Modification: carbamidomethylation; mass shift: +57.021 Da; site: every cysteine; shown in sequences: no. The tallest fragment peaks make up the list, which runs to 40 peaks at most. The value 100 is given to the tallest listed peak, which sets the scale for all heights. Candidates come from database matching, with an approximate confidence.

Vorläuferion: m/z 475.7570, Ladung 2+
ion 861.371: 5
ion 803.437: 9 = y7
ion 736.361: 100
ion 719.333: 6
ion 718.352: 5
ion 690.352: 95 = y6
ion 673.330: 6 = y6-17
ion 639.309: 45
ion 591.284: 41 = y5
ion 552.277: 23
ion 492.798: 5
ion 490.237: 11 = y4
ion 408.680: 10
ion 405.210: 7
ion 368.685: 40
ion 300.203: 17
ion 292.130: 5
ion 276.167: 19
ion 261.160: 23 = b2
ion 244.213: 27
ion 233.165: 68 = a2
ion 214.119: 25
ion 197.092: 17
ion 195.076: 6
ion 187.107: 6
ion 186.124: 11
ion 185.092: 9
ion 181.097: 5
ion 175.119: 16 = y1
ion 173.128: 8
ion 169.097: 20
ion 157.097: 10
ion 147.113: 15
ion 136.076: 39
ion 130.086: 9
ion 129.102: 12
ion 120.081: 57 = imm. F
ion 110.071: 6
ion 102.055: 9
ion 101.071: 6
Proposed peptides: {"FIVTNSNR": 0.99}
Formula: C41H67N13O13 | Theoretical neutral mass: 949.4981 Da | Precursor mass error: +1.4 ppm | Explained intensity: 38% | Cleavages seen: 5 of 7 | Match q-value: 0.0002 | Neutral mass: 949.499 Da | Residues the ladder does not order: N5-N7
Likely interfering peptide: VNPSFETR, 2+, precursor 475.24. Ions: 214.119 [b2]; 276.167 [y2]; 405.210 [y3]; 552.277 [y4]; 639.309 [y5]; 736.361 [y6]

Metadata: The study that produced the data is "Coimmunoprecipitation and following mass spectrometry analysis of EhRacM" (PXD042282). Origin (species): Entamoeba histolytica HM-1:IMSS. Recorded for this sample: strain: HM-1:IMSS; material: trophozoites; genotype: empty vector (pEhEx-HA mock); treatment: DSP crosslinking; medium: BIS medium; extract: anti-HA co-immunoprecipitation eluate. Proteins were digested with trypsin. Acquired on Orbitrap Fusion Lumos.